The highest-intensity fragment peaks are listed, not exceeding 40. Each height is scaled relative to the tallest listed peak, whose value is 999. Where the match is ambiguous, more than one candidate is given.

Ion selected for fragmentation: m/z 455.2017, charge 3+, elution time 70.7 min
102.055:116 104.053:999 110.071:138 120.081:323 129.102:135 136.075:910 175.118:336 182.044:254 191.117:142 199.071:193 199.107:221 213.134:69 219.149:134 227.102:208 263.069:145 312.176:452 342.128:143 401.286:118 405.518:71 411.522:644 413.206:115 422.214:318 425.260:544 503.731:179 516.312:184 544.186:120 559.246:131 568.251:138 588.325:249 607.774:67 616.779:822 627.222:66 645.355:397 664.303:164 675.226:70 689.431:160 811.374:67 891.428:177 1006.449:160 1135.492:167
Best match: MPEDSDTYLHR
Conf.: 0.99
Runners-up: n/a
Modifications: none
Formula: C57H86N16O21S
Monoisotopic mass: 1362.5874 Da
Matched intensity: 70%
Cleavages seen: 9 of 10
Order taken from the database: S5-D6
Peak assignments: 175.118 [y1], 312.176 [y2], 425.260 [y3], 213.134 [y3^2], 588.325 [y4], 891.428 [y7], 1006.449 [y8], 503.731 [y8^2], 1135.492 [y9], 568.251 [y9^2], 616.779 [y10^2], 411.522 [y10^3], 675.226 [b6], 559.246 [y9-H2O^2], 607.774 [y10-H2O^2], 199.107 [int PE-CO], 227.102 [int PE], 342.128 [int PED], 544.186 [int PEDSD], 102.055 [imm E], 104.053 [imm M], 110.071 [imm H], 136.075 [imm Y]

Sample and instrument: Sample origin: Homo sapiens. The sample: material: cells; strain: 143B.TK- and its rho0 derivative (mixed); method: SILAC labelling, Q Exactive; silac mix: rho0 cells versus parental 143B.TK- cells; fraction: pH 3. MS2 fragmentation method: HCD.